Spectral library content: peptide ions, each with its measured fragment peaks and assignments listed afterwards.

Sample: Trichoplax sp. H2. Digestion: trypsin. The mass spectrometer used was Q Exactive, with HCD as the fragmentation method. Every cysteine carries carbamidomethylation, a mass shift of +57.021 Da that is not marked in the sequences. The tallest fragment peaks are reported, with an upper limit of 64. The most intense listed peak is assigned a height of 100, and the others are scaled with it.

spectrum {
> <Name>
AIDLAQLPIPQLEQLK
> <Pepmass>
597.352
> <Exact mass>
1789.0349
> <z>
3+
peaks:
129.102 | 55% (y_1-H2O)
130.086 | 9% (y_1-NH3)
136.075 | 15%
142.682 | 7%
147.112 | 10% (y_1)
157.133 | 41% (a_2)
169.133 | 8%
175.118 | 12%
183.149 | 43% (int. LP-CO)
185.128 | 25% (b_2)
186.090 | 6%
197.128 | 9%
198.123 | 8% (int. PQ-CO)
199.179 | 24%
199.891 | 6%
200.103 | 14% (int. AQ)
201.123 | 30% (int. ID-CO)
209.140 | 13%
211.142 | 10% (int. LP)
217.081 | 11%
217.136 | 13%
226.118 | 31% (int. PQ)
227.175 | 11%
229.118 | 25% (int. ID)
276.165 | 7%
300.156 | 43% (b_3)
313.187 | 9% (int. LAQ)
326.169 | 7%
339.206 | 10%
357.066 | 11%
359.065 | 9%
371.189 | 10% (int. QLE)
413.241 | 9% (b_4)
419.741 | 7% (y_7-NH3²⁺)
428.252 | 55% (y_7²⁺)
468.240 | 7%
484.274 | 9% (b_5)
517.302 | 14% (y_4)
612.331 | 27% (b_6)
630.379 | 10% (y_5)
663.312 | 11%
725.424 | 14% (b_7)
849.444 | 9%
855.492 | 100% (y_7)
1065.624 | 24% (y_9)
1066.641 | 8%
1780.120 | 9%
}
Posterior probability: 0.99

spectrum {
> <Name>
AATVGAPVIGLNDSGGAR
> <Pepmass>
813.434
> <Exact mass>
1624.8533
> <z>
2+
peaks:
115.086 | 5% (a_2)
128.402 | 4%
129.102 | 5%
136.076 | 3%
143.082 | 4% (b_2)
144.355 | 3%
166.054 | 3%
169.133 | 7% (int. PV-CO)
173.128 | 4% (int. TV-CO)
175.119 | 3% (y_1)
183.112 | 5% (int. TV-H2O)
185.972 | 3%
197.129 | 22% (int. PV)
199.109 | 3%
201.124 | 3% (int. TV)
204.086 | 3%
226.119 | 28% (b_3-H2O)
226.158 | 3%
232.076 | 4%
240.133 | 3% (int. TVG-H2O)
244.127 | 24% (b_3)
254.149 | 6%
258.145 | 3% (int. TVG)
270.144 | 3%
271.140 | 3%
283.139 | 6%
297.190 | 6%
299.170 | 4%
301.188 | 6%
311.171 | 12%
325.188 | 22% (b_4-H2O)
337.184 | 4%
344.192 | 3%
354.177 | 16%
365.181 | 3%
372.187 | 6%
382.207 | 27% (b_5-H2O)
400.217 | 6% (b_5)
408.224 | 7%
425.249 | 6%
447.232 | 15% (y_5)
453.245 | 43% (b_6-H2O)
541.290 | 3%
545.910 | 3%
562.262 | 3% (y_6)
578.311 | 32% (y_12²⁺)
676.302 | 7% (y_7)
711.291 | 3%
726.748 | 3%
760.095 | 3%
789.388 | 4% (y_8)
803.872 | 4%
846.405 | 33% (y_9)
847.419 | 4%
936.091 | 3%
959.483 | 23% (y_10)
1155.609 | 100% (y_12)
1226.646 | 5% (y_13)
1283.672 | 42% (y_14)
}
Posterior probability: 0.99

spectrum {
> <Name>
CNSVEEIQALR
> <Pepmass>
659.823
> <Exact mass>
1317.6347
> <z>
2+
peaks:
96.755 | 55%
96.761 | 10%
129.102 | 47%
133.043 | 22% (a_1)
147.910 | 11%
171.112 | 13%
175.119 | 21% (y_1)
199.181 | 100%
227.175 | 22%
230.060 | 46%
258.053 | 15% (b_2-NH3)
275.080 | 76% (b_2)
288.202 | 44% (y_2)
301.946 | 13%
344.102 | 16% (b_3-H2O)
359.238 | 15% (y_3)
362.112 | 45% (b_3)
398.147 | 17%
443.171 | 17% (b_4-H2O)
487.296 | 20% (y_4)
622.085 | 16%
849.719 | 15%
858.471 | 98% (y_7)
903.112 | 13%
927.460 | 13%
957.530 | 49% (y_8)
977.427 | 13%
1044.556 | 51% (y_9)
1092.464 | 19%
1093.437 | 15%
1184.458 | 15%
}
Posterior probability: 0.99